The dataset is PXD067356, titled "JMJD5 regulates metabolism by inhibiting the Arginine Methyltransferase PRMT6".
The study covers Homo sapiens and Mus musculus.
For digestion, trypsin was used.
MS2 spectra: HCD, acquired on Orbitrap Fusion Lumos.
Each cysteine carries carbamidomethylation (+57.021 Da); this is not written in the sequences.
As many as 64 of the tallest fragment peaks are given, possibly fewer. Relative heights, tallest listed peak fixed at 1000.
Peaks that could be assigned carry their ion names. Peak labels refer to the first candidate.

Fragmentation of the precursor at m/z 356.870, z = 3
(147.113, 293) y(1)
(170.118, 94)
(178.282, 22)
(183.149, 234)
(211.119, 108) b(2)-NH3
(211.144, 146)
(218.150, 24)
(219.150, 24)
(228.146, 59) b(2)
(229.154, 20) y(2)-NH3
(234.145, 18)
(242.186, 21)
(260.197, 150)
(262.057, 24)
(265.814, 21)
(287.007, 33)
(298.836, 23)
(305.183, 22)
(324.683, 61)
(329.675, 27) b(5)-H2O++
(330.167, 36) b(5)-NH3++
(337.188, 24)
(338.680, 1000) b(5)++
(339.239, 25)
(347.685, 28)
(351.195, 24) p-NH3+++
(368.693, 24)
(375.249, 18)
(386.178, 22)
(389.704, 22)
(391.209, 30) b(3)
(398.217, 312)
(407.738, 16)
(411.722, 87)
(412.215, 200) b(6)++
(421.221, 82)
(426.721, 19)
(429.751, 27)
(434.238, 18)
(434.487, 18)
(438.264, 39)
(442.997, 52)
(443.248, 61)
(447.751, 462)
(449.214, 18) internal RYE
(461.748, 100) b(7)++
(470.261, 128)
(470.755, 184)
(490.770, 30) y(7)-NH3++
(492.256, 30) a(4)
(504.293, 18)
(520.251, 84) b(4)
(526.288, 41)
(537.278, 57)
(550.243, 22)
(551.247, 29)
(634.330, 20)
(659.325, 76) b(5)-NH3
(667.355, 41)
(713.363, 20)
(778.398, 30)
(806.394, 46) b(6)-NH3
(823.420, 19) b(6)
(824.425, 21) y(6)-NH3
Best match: ARYERFVK
Match confidence: 0.99
Also possible: none found
Modified residues: none; Matched intensity: 44%; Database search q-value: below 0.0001; Measured neutral mass: 1067.588 Da; Order not shown by the fragments: A1-R2